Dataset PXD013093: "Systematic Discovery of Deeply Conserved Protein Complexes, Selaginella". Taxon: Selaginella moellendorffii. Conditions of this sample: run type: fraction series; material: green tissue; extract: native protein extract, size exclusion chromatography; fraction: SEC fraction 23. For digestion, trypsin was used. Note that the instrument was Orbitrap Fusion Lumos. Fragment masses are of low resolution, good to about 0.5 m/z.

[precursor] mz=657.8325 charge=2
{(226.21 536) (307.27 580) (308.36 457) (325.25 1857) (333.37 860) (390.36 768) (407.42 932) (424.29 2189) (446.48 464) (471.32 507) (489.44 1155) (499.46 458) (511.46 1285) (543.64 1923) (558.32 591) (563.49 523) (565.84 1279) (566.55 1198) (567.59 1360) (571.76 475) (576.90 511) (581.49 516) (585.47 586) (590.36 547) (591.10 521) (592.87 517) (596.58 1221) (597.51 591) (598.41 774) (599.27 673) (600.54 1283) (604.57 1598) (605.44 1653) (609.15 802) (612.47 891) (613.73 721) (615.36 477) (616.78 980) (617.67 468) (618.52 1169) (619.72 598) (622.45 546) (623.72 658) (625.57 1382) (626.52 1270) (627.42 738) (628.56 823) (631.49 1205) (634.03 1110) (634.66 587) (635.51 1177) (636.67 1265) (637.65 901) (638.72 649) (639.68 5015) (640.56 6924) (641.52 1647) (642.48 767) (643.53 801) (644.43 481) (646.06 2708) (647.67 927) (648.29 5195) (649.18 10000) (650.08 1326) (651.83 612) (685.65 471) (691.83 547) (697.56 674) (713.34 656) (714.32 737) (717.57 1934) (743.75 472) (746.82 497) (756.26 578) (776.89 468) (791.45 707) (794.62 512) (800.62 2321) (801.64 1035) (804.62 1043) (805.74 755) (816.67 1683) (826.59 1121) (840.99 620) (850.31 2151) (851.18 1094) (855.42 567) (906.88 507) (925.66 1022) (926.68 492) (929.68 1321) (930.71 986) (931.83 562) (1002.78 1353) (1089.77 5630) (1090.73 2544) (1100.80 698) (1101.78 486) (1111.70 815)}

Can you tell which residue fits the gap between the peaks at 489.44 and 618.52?
The interval measures 129.08 and matches glutamate (E), residue mass 129.04.

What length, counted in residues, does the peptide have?
13 residues long.

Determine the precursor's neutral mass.
1313.650 Da, the result of (m/z minus 1.00728) times 2.

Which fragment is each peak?
226.21 b2, 333.37 y3, 390.36 y4, 489.44 y5, 499.46 b5, 581.49 b6-NH3, 598.41 b6, 600.54 y6-H2O or y12-H2O^2, 618.52 y6, 619.72 y6 isotope, 649.18 precursor-H2O^2, 697.56 b7, 717.57 y7, 816.67 y8, 826.59 b8, 925.66 b9, 926.68 b9 isotope, 1002.78 y10, 1089.77 y11, 1090.73 y11 isotope, 1111.70 b11

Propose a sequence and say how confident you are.
PQSGEVVEVGEGK 0.99

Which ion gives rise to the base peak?
m/z: 649.18 | Ion: precursor-H2O^2 | Description: the whole peptide after loss of water

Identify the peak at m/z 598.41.
The signal at m/z 598.41 corresponds to b6, namely the first 6 residues (PQSGEV), charge 1+.

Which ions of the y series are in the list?
y3, y4, y5, y6, y7, y8, y10 and y11.

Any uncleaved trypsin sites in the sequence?
There are none.